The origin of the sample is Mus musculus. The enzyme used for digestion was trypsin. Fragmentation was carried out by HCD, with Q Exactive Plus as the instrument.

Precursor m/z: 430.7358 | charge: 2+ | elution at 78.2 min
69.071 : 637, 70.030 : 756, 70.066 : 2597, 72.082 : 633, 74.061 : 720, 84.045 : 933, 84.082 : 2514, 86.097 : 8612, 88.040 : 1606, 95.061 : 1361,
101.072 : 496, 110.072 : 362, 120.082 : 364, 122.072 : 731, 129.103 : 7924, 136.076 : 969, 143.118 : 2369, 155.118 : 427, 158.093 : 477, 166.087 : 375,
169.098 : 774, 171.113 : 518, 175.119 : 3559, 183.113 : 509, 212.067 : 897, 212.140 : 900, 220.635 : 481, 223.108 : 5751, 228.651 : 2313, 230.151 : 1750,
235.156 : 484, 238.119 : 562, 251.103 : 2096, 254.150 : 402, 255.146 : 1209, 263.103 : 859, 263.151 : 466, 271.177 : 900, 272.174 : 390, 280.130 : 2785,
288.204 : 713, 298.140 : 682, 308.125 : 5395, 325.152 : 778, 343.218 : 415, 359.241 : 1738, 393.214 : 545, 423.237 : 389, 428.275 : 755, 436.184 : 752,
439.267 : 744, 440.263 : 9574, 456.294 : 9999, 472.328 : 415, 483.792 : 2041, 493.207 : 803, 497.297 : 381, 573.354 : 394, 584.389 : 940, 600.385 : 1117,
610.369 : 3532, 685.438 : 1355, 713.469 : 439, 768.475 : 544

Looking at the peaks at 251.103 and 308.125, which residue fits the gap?
The spacing comes out at 57.022. That corresponds to glycine (G), residue mass 57.021.

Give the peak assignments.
{"440.263": "y4", "86.097": "Imm-L/I", "223.108": "a2", "308.125": "b3", "175.119": "y1", "610.369": "y6", "280.130": "a3", "70.066": "Imm-P", "143.118": "int GI-CO", "251.103": "b2", "255.146": "y2-NH3", "136.076": "Imm-Y", "169.098": "int PA", "171.113": "int GI", "220.635": "y4^2+", "158.093": "y1-NH3", "272.174": "y2", "423.237": "y4-NH3"}

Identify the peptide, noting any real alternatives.
SYGIPAPR
Conf.: secure, 99%

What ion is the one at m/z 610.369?
At m/z 610.369 the ion is y6, which denotes the last 6 residues (GIPAPR), charge 1+.

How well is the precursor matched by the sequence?
The calculated m/z comes out at 430.7349, for an error of +2.1 ppm.